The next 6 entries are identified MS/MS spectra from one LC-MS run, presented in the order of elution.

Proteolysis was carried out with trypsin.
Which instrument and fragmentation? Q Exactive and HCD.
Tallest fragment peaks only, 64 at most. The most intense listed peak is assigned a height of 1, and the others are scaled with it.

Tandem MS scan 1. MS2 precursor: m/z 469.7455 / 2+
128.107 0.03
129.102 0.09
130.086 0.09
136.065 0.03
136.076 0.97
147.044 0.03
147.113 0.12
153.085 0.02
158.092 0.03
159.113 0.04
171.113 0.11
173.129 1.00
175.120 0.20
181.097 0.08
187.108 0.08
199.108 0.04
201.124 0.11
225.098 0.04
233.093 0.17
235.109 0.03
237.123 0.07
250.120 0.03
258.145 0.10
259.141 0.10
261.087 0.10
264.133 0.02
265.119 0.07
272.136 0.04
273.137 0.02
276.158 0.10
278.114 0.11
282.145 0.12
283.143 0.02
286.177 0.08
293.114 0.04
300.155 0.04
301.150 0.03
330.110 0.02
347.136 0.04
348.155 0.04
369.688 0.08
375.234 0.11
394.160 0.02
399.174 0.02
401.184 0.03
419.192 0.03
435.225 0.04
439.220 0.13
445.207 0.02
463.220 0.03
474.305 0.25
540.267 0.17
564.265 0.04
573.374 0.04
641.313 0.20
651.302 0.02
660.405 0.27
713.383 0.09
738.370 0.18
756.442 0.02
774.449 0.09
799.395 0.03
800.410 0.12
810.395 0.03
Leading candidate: SLPTTYEK
Chance of being right: 0.99
Ions assigned: 129.102 y1-H2O+; 130.086 y1-NH3+; 136.076 immonium Y; 147.113 y1+; 171.113 internal-PT-CO; 173.129 a2+; 181.097 internal-PT-H2O; 199.108 internal-PT; 201.124 b2+; 237.123 internal-TY-CO; 258.145 y2-H2O+; 265.119 internal-TY; 276.158 y2+; 282.145 internal-PTT-H2O; 293.114 internal-YE; 300.155 internal-PTT; 369.688 y6++; 394.160 internal-TYE; 439.220 y3+; 463.220 internal-PTTY; 540.267 y4+; 641.313 y5+; 738.370 y6+
Probably mixed in: YNSVVVTR [z=2] - 175.120 y1+; 278.114 b2+; 375.234 y3+; 474.305 y4+; 573.374 y5+; 660.405 y6+; 774.449 y7+

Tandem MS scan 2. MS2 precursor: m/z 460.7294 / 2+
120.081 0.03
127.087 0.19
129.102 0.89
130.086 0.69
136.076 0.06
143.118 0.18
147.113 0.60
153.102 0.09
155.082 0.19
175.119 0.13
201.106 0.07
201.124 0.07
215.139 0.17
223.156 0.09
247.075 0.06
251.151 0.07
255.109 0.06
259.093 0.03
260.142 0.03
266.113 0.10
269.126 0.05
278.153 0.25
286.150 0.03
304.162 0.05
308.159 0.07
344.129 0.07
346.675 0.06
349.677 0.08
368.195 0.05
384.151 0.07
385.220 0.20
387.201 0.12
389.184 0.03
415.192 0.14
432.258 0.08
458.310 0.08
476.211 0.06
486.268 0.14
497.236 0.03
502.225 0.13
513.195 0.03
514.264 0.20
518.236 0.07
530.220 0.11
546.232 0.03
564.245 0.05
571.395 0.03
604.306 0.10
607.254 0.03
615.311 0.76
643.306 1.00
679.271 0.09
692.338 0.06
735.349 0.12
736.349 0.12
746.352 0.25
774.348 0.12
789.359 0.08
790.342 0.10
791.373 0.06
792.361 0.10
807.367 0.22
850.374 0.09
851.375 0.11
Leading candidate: RDLEEMK
Chance of being right: 0.98
Ions assigned: 129.102 y1-H2O+; 130.086 y1-NH3+; 147.113 y1+; 255.109 b2-NH3+; 260.142 y2-H2O+; 278.153 y2+; 368.195 b3-NH3+; 385.220 b3+; 389.184 y3-H2O+; 486.268 a4+; 497.236 b4-NH3+; 514.264 b4+; 615.311 a5+; 643.306 b5+; 746.352 a6+; 774.348 b6+
Probably mixed in: IEGPMDMGDREK [z=3] - 432.258 y3+; 604.306 y5+; 735.349 y6+; 850.374 y7+

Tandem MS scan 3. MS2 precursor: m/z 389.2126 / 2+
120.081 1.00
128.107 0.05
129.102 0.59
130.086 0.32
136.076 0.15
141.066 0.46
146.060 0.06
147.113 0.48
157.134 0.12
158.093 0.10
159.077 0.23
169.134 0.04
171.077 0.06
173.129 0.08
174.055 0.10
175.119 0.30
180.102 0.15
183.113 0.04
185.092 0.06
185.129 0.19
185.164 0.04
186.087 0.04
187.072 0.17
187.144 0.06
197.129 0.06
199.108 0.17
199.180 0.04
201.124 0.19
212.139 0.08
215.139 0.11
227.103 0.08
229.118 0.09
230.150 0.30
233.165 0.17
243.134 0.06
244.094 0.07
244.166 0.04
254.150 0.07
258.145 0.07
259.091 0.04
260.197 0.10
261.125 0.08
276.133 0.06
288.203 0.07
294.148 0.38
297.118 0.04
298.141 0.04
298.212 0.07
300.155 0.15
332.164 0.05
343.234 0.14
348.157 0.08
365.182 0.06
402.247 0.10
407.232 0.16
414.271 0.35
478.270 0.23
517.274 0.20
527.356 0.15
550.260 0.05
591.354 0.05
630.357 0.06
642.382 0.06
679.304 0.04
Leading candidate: ADIALM[Oxidation]K
Chance of being right: 0.99
Ions assigned: 129.102 y1-H2O+; 130.086 y1-NH3+; 147.113 y1+; 159.077 a2+; 187.072 b2+; 230.150 y2-CH4SO+; 294.148 y2+; 298.212 internal-IAL; 300.155 b3+; 332.164 internal-ALM[Oxidation]; 343.234 y3-CH4SO+; 407.232 y3+; 414.271 y4-CH4SO+; 478.270 y4+; 527.356 y5-CH4SO+; 591.354 y5+; 642.382 y6-CH4SO+

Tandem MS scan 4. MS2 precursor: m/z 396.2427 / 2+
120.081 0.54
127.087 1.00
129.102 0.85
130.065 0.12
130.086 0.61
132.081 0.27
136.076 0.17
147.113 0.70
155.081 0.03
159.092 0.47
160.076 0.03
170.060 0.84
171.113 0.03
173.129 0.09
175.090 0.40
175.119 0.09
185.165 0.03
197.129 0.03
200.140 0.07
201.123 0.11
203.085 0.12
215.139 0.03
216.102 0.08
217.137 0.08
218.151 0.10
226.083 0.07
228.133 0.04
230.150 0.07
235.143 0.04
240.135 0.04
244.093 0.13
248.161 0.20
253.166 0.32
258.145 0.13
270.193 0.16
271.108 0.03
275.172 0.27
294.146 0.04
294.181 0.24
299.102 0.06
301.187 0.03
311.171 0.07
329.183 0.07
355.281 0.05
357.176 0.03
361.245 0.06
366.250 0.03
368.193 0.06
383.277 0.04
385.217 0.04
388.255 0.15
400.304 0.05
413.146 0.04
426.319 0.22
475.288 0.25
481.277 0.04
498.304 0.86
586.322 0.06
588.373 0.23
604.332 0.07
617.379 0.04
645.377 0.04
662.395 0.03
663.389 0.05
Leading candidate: KATRSTK
Chance of being right: 0.85
Ions assigned: 129.102 y1-H2O+; 130.086 y1-NH3+; 147.113 y1+; 200.140 b2+; 230.150 y2-H2O+; 248.161 y2+; 301.187 b3+

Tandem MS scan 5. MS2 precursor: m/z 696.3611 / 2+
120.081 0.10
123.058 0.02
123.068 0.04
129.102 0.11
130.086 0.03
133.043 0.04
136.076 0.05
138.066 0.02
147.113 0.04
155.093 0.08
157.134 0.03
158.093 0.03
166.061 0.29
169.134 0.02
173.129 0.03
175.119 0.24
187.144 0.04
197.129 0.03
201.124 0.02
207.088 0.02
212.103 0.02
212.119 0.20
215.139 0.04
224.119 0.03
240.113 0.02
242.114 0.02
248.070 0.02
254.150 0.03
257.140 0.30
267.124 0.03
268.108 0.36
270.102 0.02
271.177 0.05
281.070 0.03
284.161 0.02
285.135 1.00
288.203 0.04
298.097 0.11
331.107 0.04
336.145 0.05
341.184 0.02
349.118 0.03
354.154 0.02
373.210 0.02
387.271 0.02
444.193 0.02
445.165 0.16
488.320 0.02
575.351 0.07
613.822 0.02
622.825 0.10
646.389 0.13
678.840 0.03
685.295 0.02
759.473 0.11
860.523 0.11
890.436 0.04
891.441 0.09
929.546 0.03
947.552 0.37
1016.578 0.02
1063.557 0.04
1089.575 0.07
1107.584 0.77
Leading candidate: FHC[Carbamidomethyl]STLASTVLR
Chance of being right: 0.99
Ions assigned: 120.081 immonium F; 133.043 immonium C(cam); 158.093 y1-NH3+; 173.129 internal-TV-CO; 175.119 y1+; 187.144 internal-TL-CO; 197.129 internal-TL-H2O; 201.124 internal-TV; 215.139 internal-TL; 248.070 internal-C[Carbamidomethyl]S; 257.140 a2+; 267.124 b2-H2O+; 270.102 internal-HC[Carbamidomethyl]-CO; 271.177 y2-NH3+; 285.135 b2+; 288.203 y2+; 298.097 internal-HC[Carbamidomethyl]; 331.107 internal-C[Carbamidomethyl]ST-H2O; 349.118 internal-C[Carbamidomethyl]ST; 373.210 internal-STLA; 387.271 y3+; 445.165 b3+; 488.320 y4+; 575.351 y5+; 613.822 y11-H2O++; 622.825 y11++; 646.389 y6+; 759.473 y7+; 860.523 y8+; 929.546 y9-H2O+; 947.552 y9+; 1089.575 y10-H2O+; 1107.584 y10+

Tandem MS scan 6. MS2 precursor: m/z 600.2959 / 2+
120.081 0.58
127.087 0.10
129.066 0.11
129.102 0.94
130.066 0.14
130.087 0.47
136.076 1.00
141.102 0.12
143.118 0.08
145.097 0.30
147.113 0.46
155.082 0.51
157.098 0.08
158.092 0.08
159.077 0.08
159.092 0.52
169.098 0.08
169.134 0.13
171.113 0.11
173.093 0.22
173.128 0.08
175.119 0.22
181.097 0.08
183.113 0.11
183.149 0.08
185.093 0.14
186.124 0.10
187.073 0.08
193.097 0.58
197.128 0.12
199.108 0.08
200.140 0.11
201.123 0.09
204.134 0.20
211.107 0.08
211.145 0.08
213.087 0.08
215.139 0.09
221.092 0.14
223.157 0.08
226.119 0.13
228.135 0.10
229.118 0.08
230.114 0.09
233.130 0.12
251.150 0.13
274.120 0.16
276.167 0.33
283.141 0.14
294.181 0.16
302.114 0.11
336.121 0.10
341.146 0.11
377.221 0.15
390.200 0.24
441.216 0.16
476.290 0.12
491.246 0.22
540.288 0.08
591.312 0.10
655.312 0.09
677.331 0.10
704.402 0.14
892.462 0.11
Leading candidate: ATAGMLDVM[Oxidation]FK
Chance of being right: 0.99
Ions assigned: 120.081 immonium F; 129.102 y1-H2O+; 130.087 y1-NH3+; 145.097 a2+; 147.113 y1+; 155.082 b2-H2O+; 173.093 b2+; 226.119 b3-H2O+; 230.114 internal-TAG; 283.141 b4-H2O+; 294.181 y2+; 377.221 y3-CH4SO+; 441.216 y3+; 476.290 y4-CH4SO+; 540.288 y4+; 591.312 y5-CH4SO+; 655.312 y5+; 704.402 y6-CH4SO+; 892.462 y8-CH4SO+
Probably mixed in: GYDWWTGEGK [z=2] - 204.134 y2+; 221.092 b2+; 336.121 b3+; 390.200 y4+; 491.246 y5+; 677.331 y6+